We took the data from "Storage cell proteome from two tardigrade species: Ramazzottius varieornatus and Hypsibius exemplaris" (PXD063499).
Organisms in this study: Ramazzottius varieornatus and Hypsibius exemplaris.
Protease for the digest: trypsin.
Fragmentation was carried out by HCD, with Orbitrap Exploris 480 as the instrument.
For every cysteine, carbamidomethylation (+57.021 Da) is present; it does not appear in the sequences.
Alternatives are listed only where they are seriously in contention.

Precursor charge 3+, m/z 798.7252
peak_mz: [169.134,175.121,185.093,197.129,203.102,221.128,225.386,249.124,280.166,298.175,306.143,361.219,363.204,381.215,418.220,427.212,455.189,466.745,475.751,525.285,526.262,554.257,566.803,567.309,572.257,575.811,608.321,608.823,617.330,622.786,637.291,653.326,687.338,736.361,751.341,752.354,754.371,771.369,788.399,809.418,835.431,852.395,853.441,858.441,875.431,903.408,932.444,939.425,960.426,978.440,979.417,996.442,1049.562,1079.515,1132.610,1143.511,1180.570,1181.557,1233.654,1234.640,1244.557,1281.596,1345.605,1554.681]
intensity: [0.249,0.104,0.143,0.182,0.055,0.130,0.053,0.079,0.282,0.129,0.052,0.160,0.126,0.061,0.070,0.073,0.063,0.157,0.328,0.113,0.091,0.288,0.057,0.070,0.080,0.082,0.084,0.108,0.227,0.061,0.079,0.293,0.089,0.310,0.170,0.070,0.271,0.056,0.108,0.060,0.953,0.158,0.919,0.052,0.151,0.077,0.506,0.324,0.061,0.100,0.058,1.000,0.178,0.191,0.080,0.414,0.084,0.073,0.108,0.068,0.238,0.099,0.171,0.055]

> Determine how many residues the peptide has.
22 residues in total.

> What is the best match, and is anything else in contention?
SETHVVTVPVTTFGSTNM[Oxidation]ESVR
ID confidence: 0.99
Next best: none

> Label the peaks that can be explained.
int(VP-CO) at 169.134, y1 at 175.121, int(TT-H2O) at 185.093, int(VP) at 197.129, int(TT) at 203.102, int(TF-CO) at 221.128, int(TF) at 249.124, int(TVP-H2O) at 280.166, int(TVP) at 298.175, int(TFG) at 306.143, y3 at 361.219, b8-H2O^2 at 418.220, b4 at 455.189, b9-H2O^2 at 466.745, b9^2 at 475.751, b10^2 at 525.285, a5 at 526.262, b5 at 554.257, b11-H2O^2 at 566.803, b11-H2O^2 isotope at 567.309, y10^2 at 572.257, b11^2 at 575.811, b12-H2O^2 at 617.330, y11^2 at 622.786, b6 at 653.326, y6-CH4SO at 687.338, b7-H2O at 736.361, y6 at 751.341, b7 at 754.371, y14^2 at 771.369, b8-H2O at 835.431, y7 at 852.395, b8 at 853.441, y9-CH4SO at 932.444, y8 at 939.425, y9-H2O at 978.440, y9-NH3 at 979.417, y9 at 996.442, b10 at 1049.562, y10-CH4SO at 1079.515, b11-H2O at 1132.610, y10 at 1143.511, b12-H2O at 1233.654, y11 at 1244.557, y12 at 1345.605

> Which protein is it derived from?
Cytosolic-abundant heat soluble protein 3 (CAHS3, J7M3T1, Ramazzottius varieornatus), residues 79 to 100.

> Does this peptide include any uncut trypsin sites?
Zero.

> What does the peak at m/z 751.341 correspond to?
The signal at m/z 751.341 corresponds to y6, namely the last 6 residues (NMESVR), charge 1+.

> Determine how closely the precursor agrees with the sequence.
Using the theoretical m/z of 798.7250, one obtains an error of +0.2 ppm.